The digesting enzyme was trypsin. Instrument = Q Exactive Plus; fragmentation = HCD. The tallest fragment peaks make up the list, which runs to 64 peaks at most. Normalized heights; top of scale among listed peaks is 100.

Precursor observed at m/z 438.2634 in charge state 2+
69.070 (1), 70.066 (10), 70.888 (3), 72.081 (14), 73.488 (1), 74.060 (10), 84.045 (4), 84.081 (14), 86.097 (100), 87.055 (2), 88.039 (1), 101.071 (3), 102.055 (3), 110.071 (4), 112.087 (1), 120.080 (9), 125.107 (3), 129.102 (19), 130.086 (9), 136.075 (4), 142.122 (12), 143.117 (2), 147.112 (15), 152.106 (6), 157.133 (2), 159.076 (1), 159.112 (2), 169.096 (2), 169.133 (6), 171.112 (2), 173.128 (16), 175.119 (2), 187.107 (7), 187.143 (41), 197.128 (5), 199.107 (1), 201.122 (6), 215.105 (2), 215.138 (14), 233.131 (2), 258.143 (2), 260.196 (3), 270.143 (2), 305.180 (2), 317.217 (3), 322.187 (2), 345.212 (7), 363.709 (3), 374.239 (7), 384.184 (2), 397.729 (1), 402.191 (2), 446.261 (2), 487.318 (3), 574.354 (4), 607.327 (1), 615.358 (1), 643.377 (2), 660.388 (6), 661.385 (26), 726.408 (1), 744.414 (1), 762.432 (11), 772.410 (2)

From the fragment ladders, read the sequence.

Precursor at m/z 438.2634 and 2+, hence neutral mass 874.512 Da.

For the y series, read from the C-terminus and start from water plus a proton (19.018):
y1 147.112: +128.094 = K
y2 260.196: +113.084 = L/I
y3 317.217: +57.021 = G
y4 374.239: +57.022 = G
y5 487.318: +113.079 = L/I
y6 574.354: +87.036 = S
y7 661.385: +87.031 = S
y8 762.432: +101.047 = T
From the last y ion to the whole peptide (MH+): 113.09 = L/I

Sequence matched: LTSSLGGIK (theoretical mass 874.512 Da). The ladders do not distinguish L from I.

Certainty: 99%
Assigned peaks: {"immonium T": 74.060, "immonium K-NH3": 84.081, "immonium L/I": 86.097, "y1-H2O": 129.102, "y1-NH3": 130.086, "int(LG-CO)": 143.117, "y1": 147.112, "int(LG)": 171.112, "int(SL-CO)": 173.128, "a2": 187.143, "b2-H2O": 197.128, "int(SL)": 201.122, "b2": 215.138, "int(SLG)": 258.143, "y2": 260.196, "y3": 317.217, "y7-H2O^2": 322.187, "y4": 374.239, "y5": 487.318, "y6": 574.354, "y7-H2O": 643.377, "y7": 661.385, "y8": 762.432}